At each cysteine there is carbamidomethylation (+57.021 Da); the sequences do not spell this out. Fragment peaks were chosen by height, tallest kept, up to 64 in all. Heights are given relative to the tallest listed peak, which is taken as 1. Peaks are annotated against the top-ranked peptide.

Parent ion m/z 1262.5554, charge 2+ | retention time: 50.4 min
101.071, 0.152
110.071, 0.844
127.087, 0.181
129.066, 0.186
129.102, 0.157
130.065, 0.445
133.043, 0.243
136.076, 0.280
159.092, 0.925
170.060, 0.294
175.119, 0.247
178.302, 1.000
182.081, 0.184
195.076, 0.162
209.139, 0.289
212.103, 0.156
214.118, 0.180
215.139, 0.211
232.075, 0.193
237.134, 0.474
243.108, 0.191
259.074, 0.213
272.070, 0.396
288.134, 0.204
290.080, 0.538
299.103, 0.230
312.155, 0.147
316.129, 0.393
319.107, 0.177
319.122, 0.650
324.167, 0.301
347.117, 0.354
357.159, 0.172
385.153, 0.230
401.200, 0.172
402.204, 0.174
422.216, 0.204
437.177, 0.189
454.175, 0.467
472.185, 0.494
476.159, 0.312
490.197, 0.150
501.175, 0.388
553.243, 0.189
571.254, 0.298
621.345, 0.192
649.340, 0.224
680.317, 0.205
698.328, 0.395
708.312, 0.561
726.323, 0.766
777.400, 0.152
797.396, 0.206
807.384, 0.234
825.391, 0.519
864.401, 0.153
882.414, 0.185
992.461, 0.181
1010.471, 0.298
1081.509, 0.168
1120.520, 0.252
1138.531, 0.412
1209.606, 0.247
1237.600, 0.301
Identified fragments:
- 182.081: y1
- 290.080: b2
- 490.197: b4
- 726.323: b6
- 825.391: b7
- 882.414: b8
- 1010.471: b9
- 1081.509: b10
- 1138.531: b11
- 1237.600: b12
- 272.070: b2-H2O
- 385.153: b3-H2O
- 472.185: b4-H2O
- 571.254: b5-H2O
- 708.312: b6-H2O
- 807.384: b7-H2O
- 864.401: b8-H2O
- 992.461: b9-H2O
- 1120.520: b11-H2O
- 698.328: a6
- 797.396: a7
- 1209.606: a12
- 129.066: internal-AG
- 209.139: internal-VH-CO
- 232.075: internal-AC
- 237.134: internal-VH
- 243.108: internal-GNA
- 288.134: internal-WE-CO
- 316.129: internal-WE
- 319.107: internal-M(ox)GN
- 319.122: internal-CW-CO
- 324.167: internal-SVH
- 347.117: internal-CW
- 422.216: internal-HVGQ
- 476.159: internal-CWE
- 101.071: Q immonium
- 110.071: H immonium
- 133.043: C(cam) immonium
- 136.076: Y immonium
- 159.092: W immonium
Rank 1: ECISVHVGQAGVQM(ox)GNACWELY [90%]
Mods: oxidation on M14 | Molecular formula: C107H162N30O35S3 | Calculated mass: 2523.0981 Da | Mass error: -0.7 ppm | Intensity explained: 69% | Cleavages seen: 10 of 21 | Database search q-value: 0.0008 | Precursor neutral mass: 2523.096 Da | Termini: one end was not made by the enzyme | Order not fixed by the main ion series: E1-C2, I3-S4, V5-H6, Q13-L21

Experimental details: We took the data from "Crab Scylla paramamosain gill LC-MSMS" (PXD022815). Organism(s): Scylla paramamosain. Digestion of the proteins employed trypsin. The measurements used Orbitrap Fusion Lumos as the mass spectrometer and HCD for fragmentation.